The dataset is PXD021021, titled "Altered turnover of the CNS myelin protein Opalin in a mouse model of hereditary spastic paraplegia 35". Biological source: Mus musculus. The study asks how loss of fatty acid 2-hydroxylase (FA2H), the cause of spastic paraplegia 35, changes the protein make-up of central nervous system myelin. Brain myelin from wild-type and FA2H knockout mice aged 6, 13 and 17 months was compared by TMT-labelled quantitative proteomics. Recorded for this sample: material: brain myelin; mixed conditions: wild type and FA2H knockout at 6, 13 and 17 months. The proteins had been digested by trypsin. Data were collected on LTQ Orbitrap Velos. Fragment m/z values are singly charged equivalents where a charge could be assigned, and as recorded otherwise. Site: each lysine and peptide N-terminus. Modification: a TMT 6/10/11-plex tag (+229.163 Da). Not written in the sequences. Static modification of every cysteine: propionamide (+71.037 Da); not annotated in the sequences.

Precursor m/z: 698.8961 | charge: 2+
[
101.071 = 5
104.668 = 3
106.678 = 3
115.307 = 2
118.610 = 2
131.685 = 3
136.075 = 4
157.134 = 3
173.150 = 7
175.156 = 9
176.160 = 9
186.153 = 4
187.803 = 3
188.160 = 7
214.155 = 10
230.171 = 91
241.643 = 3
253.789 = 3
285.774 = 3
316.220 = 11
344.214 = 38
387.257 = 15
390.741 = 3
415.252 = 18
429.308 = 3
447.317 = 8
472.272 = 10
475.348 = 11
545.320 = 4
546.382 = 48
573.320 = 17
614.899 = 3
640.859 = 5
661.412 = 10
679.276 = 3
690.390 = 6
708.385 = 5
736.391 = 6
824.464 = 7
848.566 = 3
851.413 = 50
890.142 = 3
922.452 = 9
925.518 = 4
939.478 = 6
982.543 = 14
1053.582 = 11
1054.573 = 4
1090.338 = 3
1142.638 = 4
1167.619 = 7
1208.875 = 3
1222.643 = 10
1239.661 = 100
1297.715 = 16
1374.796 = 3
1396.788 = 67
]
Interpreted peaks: Imm-Y (136.075) | whole tag (230.171) | a1 (316.220) | b1 (344.214) | a2 (387.257) | b2 (415.252) | b3 (472.272) | y2 (475.348) | y3 (546.382) | b4 (573.320) | y4 (661.412) | precursor-NH3^2+ (690.390) | b5 (736.391) | y5 (824.464) | b6 (851.413) | b7 (922.452) | y6 (925.518) | y7 (982.543) | y8 (1053.582) | precursor (1396.788)
Hits:
- NAGTYDAKV, probability 99%
Modified residues: only the fixed ones | Theoretical neutral mass: 1395.7764 Da | Precursor mass error: +0.9 ppm | Share of listed intensity explained: 62% | Bonds covered: 7 of 8 | Observed mass: 1395.778 Da | Cleavage: one end was not made by the enzyme